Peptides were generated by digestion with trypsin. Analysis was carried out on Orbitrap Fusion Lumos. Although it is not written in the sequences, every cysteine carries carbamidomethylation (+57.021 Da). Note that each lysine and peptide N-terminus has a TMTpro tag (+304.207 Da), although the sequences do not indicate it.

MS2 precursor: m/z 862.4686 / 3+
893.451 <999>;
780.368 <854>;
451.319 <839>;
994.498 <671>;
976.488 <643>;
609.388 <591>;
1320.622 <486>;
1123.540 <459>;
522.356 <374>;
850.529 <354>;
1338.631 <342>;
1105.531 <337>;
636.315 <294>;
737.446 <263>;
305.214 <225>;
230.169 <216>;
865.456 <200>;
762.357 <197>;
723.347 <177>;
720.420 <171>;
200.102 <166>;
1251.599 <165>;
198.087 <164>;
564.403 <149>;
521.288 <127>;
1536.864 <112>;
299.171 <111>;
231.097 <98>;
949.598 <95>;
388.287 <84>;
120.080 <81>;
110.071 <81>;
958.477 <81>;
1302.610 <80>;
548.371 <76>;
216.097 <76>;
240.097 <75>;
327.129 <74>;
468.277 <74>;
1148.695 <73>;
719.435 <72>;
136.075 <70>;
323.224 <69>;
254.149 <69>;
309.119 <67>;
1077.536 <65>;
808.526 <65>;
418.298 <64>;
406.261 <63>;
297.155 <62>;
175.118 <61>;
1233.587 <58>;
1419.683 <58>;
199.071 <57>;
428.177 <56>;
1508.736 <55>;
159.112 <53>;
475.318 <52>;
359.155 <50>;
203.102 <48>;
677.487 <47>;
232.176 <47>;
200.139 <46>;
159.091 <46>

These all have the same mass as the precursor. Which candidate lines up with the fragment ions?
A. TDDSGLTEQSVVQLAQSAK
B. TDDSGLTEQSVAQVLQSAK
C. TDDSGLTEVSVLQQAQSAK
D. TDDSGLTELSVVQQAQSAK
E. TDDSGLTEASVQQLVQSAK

Answer: B, TDDSGLTEQSVAQVLQSAK. For the b and y ions, the match counts are 15 for A, 18 for B, 12 for C, 12 for D and 14 for E.

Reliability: 0.99
Fragment annotation: y1 (451.319); y2 (522.356); y3 (609.388); y4 (737.446); y5 (850.529); y6 (949.598); y8 (1148.695); b1 (406.261); b2 (521.288); b3 (636.315); b4 (723.347); b5 (780.368); b6 (893.451); b7 (994.498); b8 (1123.540); b9 (1251.599); b10 (1338.631); b12 (1508.736); y4-H2O (719.435); y4-NH3 (720.420); b5-H2O (762.357); b7-H2O (976.488); b8-H2O (1105.531); b9-H2O (1233.587); b10-H2O (1320.622); b11-H2O (1419.683); a6 (865.456); internal-QS-H2O (198.087); internal-AQ (200.102); internal-TE-CO (203.102); internal-QS (216.097); internal-TE (231.097); internal-VAQ (299.171); internal-TEQ (359.155); whole tag (305.214)